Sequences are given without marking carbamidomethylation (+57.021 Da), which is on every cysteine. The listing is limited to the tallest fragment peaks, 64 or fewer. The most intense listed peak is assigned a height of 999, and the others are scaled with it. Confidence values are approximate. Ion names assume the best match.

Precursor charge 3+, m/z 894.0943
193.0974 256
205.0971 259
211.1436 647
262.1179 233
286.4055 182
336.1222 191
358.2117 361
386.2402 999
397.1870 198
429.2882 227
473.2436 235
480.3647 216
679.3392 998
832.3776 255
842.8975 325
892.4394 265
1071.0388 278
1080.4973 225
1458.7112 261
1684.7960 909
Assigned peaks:
- y4, 386.2402
- y8, 832.3776
- y10, 1080.4973
- y14, 1458.7112
- y16, 1684.7960
- y16++, 842.8975
- y17++, 892.4394
- y20++, 1071.0388
- b2, 205.0971
- b3, 262.1179
- int. PI, 211.1436
- int. PIF, 358.2117
First choice: GFGYDPIFVPEGHALTFGEMEPAAK, probable
Monoisotopic mass: 2679.2679 Da
Error: -2.6 ppm
Bond coverage: 9 of 24
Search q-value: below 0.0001
Protein match: dITP/XTP pyrophosphatase (CC_0146, Q9ABS4)
Protein positions: 151-175

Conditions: Sample: Caulobacter vibrioides. Conditions of this sample: strain: NA1000 derivative; material: cells; extract: anti-FLAG co-immunoprecipitation after formaldehyde crosslinking. Protease used: trypsin. Instrument and fragmentation method: Q Exactive Plus, HCD.